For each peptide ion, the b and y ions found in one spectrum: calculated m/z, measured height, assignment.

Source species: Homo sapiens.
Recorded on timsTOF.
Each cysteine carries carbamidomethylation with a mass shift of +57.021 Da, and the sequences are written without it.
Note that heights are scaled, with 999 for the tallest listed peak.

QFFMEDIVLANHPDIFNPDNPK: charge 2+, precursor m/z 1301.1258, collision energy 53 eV
423.203 999 b3
684.331 396 y6
911.397 314 b7
944.484 570 y8
1010.465 239 b8
1156.563 991 y10
1194.586 380 b10
1293.622 570 y11

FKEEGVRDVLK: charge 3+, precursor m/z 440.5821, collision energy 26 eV
260.197 229 y2
276.171 158 b2
359.265 456 y3
405.213 257 b3
458.267 534 y8^2
481.241 220 b8^2
522.788 999 y9^2
530.775 480 b9^2
534.256 253 b4
586.835 208 y10^2
587.317 172 b10^2
630.393 182 y5
690.346 73 b6
729.462 128 y6
786.483 158 y7
915.526 229 y8
961.474 92 b8
1044.568 182 y9
1060.542 99 b9

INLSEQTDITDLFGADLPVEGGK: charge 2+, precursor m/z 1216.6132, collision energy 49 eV
261.156 612 y3
390.198 262 y4
428.250 287 b4
489.267 400 y5
557.293 456 b5
586.320 999 y6
685.352 368 b6
699.404 312 y7
786.399 406 b7
814.430 300 y8
885.468 606 y9
901.426 443 b8
942.489 387 y10
1014.510 375 b9
1089.557 287 y11
1115.558 244 b10
1230.585 406 b11
1317.668 481 y13
1490.737 275 b13
1531.800 237 y15
1547.759 337 b14
1618.796 300 b15
1646.827 325 y16

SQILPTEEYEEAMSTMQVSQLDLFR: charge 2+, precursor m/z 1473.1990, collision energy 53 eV
442.266 685 b4
791.441 999 y6
878.473 558 y7
1105.600 801 y9
1190.558 453 b10

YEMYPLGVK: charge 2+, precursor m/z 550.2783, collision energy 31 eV
293.113 589 b2
303.203 410 y3
416.287 359 y4
424.154 999 b3
513.340 837 y5
676.403 948 y6
797.354 649 b6
807.443 785 y7
854.375 768 b7
936.486 717 y8
953.444 307 b8

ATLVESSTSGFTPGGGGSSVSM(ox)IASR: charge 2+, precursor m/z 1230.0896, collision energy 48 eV
333.188 798 y3
514.287 500 b5
680.340 999 y6
789.399 850 b8
1080.521 388 b11
1181.558 343 y13
1181.568 500 b12
1278.611 522 y14
1278.621 432 b13
1335.643 276 b14
1379.658 283 y15
1583.748 343 y17
1670.780 186 y18

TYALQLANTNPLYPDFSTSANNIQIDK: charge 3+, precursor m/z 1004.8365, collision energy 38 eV
503.282 627 y4
577.298 318 b5
690.382 482 b6
775.378 318 y14^2
856.910 336 y15^2
875.462 336 b8
915.489 445 y8
961.978 609 y17^2
1019.000 999 y18^2
1069.524 427 y19^2
1090.553 409 b10
1187.605 818 b11
1190.601 373 y11
1218.606 491 y22^2
1300.690 472 b12
1549.749 381 y14

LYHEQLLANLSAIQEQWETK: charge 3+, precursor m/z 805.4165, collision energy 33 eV
414.214 403 b3
474.725 999 y7^2
531.267 613 y8^2
541.785 392 b9^2
563.282 551 y4
566.785 318 y9^2
598.327 846 b10^2
610.301 760 y10^2
641.843 255 b11^2
677.362 488 b12^2
691.341 403 y5
723.865 721 y12^2
733.904 397 b13^2
820.384 426 y6
862.454 358 b15^2
897.483 250 b7
926.484 749 b16^2
948.442 522 y7
968.520 176 b8
1019.523 607 b17^2
1061.526 324 y8
1082.563 182 b9
1134.568 340 b19^2
1195.647 204 b10
1219.595 449 y10
1446.722 278 y12